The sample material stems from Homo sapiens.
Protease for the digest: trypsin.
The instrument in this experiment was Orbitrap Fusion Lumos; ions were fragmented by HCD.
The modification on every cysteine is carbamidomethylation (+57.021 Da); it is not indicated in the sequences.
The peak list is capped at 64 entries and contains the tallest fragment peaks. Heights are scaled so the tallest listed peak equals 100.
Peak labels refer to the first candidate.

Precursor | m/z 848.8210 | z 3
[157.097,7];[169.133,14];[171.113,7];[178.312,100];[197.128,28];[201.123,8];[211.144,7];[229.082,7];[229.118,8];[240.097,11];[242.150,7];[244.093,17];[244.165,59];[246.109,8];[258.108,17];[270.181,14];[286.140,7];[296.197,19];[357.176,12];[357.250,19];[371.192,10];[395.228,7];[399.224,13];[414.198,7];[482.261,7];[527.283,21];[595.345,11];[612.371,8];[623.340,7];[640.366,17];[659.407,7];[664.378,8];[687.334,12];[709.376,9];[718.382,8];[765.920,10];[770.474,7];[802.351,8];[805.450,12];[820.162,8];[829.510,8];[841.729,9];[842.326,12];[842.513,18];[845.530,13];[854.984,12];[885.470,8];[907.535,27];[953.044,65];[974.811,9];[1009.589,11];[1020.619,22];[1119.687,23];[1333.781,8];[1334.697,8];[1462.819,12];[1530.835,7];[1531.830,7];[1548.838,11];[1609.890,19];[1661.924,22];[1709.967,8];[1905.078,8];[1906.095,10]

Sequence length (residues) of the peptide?
Residue count: 23.

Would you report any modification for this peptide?
No.

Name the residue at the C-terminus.
Lysine, K.

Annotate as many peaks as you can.
mz,ion
953.044,y17++
244.165,y2
197.128,internal PV
907.535,y8
1119.687,y10
1020.619,y9
527.283,b5
357.250,y3
1609.890,y14
296.197,internal PVV
640.366,b6
258.108,internal EQ
270.181,b3
169.133,internal PV-CO
399.224,b4
687.334,internal PVVFED
357.176,internal VEQ
1462.819,y13
805.450,y14++
854.984,y15++
1009.589,y18++
240.097,internal EQ-H2O
1906.095,y17 isotope
371.192,internal EQL
1333.781,y12
229.118,internal VE
201.123,internal VE-CO
1905.078,y17
612.371,a6
770.474,y7
242.150,internal QL
171.113,b2
286.140,internal GVE
157.097,internal GV
414.198,internal GVEQ
623.340,b6-NH3
211.144,internal LP

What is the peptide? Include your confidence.
LGVEQLPVVFEDVVLHQATILPK
Conf.: near certain, 99%
Competing matches: nothing close

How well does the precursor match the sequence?
Calculation gives m/z 848.8194, hence an error of +1.9 ppm.

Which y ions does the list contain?
y2, y3, y7, y8, y9, y10, y12, y13, y14, y15, y17 and y18.